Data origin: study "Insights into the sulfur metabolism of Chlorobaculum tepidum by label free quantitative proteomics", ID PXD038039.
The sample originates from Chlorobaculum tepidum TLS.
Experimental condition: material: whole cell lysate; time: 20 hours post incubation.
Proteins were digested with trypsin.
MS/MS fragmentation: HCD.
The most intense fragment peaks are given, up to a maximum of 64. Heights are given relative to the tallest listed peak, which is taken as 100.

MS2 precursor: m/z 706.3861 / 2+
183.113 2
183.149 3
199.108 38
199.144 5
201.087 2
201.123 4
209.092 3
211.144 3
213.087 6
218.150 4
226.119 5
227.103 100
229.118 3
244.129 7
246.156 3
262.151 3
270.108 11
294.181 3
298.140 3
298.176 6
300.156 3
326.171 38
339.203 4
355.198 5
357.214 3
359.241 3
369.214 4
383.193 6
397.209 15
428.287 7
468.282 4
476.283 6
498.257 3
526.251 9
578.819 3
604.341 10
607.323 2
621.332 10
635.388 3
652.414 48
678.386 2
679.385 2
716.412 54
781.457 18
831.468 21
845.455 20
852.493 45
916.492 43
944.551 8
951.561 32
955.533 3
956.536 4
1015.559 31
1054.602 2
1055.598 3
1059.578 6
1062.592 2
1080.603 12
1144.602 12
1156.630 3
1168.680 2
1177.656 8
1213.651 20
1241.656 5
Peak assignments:
| m/z | ion |
|---|---|
| 246.16 | y2 |
| 298.14 | internal-AEP |
| 300.16 | internal-EVA |
| 326.17 | internal-PEV |
| 359.24 | y3 |
| 369.21 | a4 |
| 397.21 | b4 |
| 526.25 | internal-PEVAE |
| 621.33 | y11++ |
| 652.41 | y6-CH4SO |
| 716.41 | y6 |
| 781.46 | y7-CH4SO |
| 845.46 | y7 |
| 852.49 | y8-CH4SO |
| 916.49 | y8 |
| 951.56 | y9-CH4SO |
| 1015.56 | y9 |
| 1080.60 | y10-CH4SO |
| 1144.60 | y10 |
| 1177.66 | y11-CH4SO |
| 1241.66 | y11 |
Peptide call: GIPEVAEPIM[+15.9949]IAR
Conf.: confident
Chemical formula: C62H106N16O19S
Theoretical neutral mass: 1410.7541 Da
Backbone bonds with an ion: 8 of 12
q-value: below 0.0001
Protein match: Dihydroorotase (pyrC, Q8KDK5)
Position in protein: 208-220
Order taken from the database: G1-I2, P8-M10, A12-R13
Looks chimeric with: VVGPDINLQTLSR/2 at m/z 706.40, with b2 199.14, y2 262.15, y4 476.28, y5 604.34, y7 831.47, y8 944.55, y9 1059.58, y10 1156.63, y11 1213.65